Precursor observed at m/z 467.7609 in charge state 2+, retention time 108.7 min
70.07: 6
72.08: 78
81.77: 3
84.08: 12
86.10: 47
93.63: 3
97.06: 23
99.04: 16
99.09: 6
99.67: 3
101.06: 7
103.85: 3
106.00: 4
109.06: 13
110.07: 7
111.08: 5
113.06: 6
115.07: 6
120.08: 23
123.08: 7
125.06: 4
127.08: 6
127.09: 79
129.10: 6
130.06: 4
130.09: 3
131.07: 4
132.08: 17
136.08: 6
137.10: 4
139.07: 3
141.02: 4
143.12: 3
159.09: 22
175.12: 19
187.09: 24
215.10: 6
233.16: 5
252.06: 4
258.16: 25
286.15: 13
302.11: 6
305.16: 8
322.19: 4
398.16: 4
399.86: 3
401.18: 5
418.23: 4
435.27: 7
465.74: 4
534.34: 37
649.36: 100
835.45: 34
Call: VWDVLFR - 0.99
Modifications: none
Chemical formula: C46H67N11O10
Calculated monoisotopic mass: 933.5072 Da
Mass error: +0.0 ppm
Intensity explained: 58%
Bond coverage: 6 of 6
Residues the ladder does not order: none
Fragment assignments:
imm V	72.08
imm L/I	86.10
imm F	120.08
imm W	159.09
y_1	175.12
internal-DV	215.10
a_2	258.16
b_2	286.15
internal-WD	302.11
y_2-17	305.16
y_2	322.19
b_3	401.18
y_3	435.27
y_4	534.34
y_5	649.36
y_6	835.45

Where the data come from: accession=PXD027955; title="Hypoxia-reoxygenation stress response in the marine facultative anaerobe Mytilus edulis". The sample comes from Mytilus edulis. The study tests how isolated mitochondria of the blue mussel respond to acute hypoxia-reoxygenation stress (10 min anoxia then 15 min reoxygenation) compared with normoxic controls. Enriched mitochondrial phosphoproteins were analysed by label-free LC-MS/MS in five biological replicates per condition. The sample was digested using trypsin. Tandem mass spectra were obtained on Q Exactive.